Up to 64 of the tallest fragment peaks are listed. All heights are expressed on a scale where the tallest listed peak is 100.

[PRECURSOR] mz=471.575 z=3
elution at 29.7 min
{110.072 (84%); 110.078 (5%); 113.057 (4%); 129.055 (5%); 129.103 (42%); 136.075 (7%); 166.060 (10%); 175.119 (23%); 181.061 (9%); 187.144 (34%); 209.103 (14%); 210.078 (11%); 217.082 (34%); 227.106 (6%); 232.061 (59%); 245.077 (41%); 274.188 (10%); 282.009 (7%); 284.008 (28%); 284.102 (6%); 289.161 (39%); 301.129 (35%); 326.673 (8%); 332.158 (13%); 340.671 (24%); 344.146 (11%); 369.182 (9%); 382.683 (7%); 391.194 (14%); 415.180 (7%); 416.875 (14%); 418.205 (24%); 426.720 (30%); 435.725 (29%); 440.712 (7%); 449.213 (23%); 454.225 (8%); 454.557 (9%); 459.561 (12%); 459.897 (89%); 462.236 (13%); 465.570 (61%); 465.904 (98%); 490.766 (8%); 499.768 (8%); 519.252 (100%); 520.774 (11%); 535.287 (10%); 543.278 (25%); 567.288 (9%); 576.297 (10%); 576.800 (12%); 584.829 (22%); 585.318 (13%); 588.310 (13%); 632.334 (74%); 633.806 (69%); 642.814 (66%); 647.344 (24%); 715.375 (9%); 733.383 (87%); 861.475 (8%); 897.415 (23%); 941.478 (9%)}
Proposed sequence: KDEVAHTLTENR
Probability: 99%
Other contenders: nothing close
Formula: C58H97N19O22
Matched intensity: 64%
Source protein: RAC-alpha serine/threonine-protein kinase (AKT1, P31749)
Species: Homo sapiens
Residues the ladder does not order: D2-E3
Labelled peaks:
{110.072 (84%) <immonium H>; 110.078 (5%) <n/a>; 113.057 (4%) <n/a>; 129.055 (5%) <n/a>; 129.103 (42%) <n/a>; 136.075 (7%) <n/a>; 166.060 (10%) <n/a>; 175.119 (23%) <y1>; 181.061 (9%) <n/a>; 187.144 (34%) <n/a>; 209.103 (14%) <internal AH>; 210.078 (11%) <n/a>; 217.082 (34%) <internal DE-CO>; 227.106 (6%) <b2-NH3>; 232.061 (59%) <n/a>; 245.077 (41%) <internal DE>; 274.188 (10%) <n/a>; 282.009 (7%) <n/a>; 284.008 (28%) <n/a>; 284.102 (6%) <n/a>; 289.161 (39%) <y2>; 301.129 (35%) <n/a>; 326.673 (8%) <n/a>; 332.158 (13%) <b6-NH3^2>; 340.671 (24%) <b6^2>; 344.146 (11%) <internal DEV>; 369.182 (9%) <n/a>; 382.683 (7%) <b7-NH3^2>; 391.194 (14%) <b7^2>; 415.180 (7%) <internal DEVA>; 416.875 (14%) <n/a>; 418.205 (24%) <y3>; 426.720 (30%) <y7-H2O^2>; 435.725 (29%) <y7^2>; 440.712 (7%) <n/a>; 449.213 (23%) <n/a>; 454.225 (8%) <b4-H2O>; 454.557 (9%) <n/a>; 459.561 (12%) <n/a>; 459.897 (89%) <n/a>; 462.236 (13%) <y8-H2O^2>; 465.570 (61%) <precursor-H2O^3>; 465.904 (98%) <precursor-NH3^3>; 490.766 (8%) <n/a>; 499.768 (8%) <n/a>; 519.252 (100%) <y4>; 520.774 (11%) <y9^2>; 535.287 (10%) <n/a>; 543.278 (25%) <b5>; 567.288 (9%) <n/a>; 576.297 (10%) <y10-H2O^2>; 576.800 (12%) <y10-H2O^2 isotope>; 584.829 (22%) <n/a>; 585.318 (13%) <n/a>; 588.310 (13%) <n/a>; 632.334 (74%) <y5>; 633.806 (69%) <y11-H2O^2>; 642.814 (66%) <y11^2>; 647.344 (24%) <n/a>; 715.375 (9%) <y6-H2O>; 733.383 (87%) <y6>; 861.475 (8%) <n/a>; 897.415 (23%) <n/a>; 941.478 (9%) <y8>}

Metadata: Material from Homo sapiens was analysed. The fragmentation method was HCD.